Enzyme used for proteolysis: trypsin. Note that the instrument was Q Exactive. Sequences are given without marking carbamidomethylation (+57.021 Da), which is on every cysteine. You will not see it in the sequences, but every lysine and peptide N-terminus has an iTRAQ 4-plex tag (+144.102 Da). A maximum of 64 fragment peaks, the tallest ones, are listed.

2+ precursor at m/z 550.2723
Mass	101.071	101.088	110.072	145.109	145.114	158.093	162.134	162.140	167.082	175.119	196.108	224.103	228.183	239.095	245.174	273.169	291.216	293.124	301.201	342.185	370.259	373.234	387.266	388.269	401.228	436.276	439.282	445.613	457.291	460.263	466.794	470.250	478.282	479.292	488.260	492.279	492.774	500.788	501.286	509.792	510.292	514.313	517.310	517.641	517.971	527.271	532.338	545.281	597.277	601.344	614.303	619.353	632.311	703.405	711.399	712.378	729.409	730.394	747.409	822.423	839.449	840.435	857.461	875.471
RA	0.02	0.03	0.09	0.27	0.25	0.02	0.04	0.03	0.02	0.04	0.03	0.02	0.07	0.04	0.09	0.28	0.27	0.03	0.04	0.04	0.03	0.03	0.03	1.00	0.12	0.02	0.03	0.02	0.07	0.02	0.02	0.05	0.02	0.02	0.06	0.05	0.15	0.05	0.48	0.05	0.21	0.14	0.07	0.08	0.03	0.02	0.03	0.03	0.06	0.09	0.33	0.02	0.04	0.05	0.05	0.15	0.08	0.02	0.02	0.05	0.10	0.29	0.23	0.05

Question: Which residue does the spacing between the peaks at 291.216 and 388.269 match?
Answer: It works out to 97.053, which fits proline (P) (residue mass 97.053).

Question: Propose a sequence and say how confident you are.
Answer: QQSGS[+79.9663]PK
ID confidence: almost certain, 99%

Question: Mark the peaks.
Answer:
* 291.22 = y1 +K
* 388.27 = y2 +P
* 273.17 = b1 +Q
* 401.23 = b2 +Q
* 488.26 = b3 +S
* 545.28 = b4 +G
* 370.26 = y2-H2O
* 457.29 = y3-H3PO4
* 514.31 = y4-H3PO4
* 601.34 = y5-H3PO4
* 729.41 = y6-H3PO4
* 470.25 = b3-H2O
* 527.27 = b4-H2O
* 614.30 = b5-H3PO4
* 245.17 = a1
* 373.23 = a2
* 460.26 = a3
* 501.29 = parent-H3PO4^2
* 101.07 = imm(Q)
* 145.11 = tag ion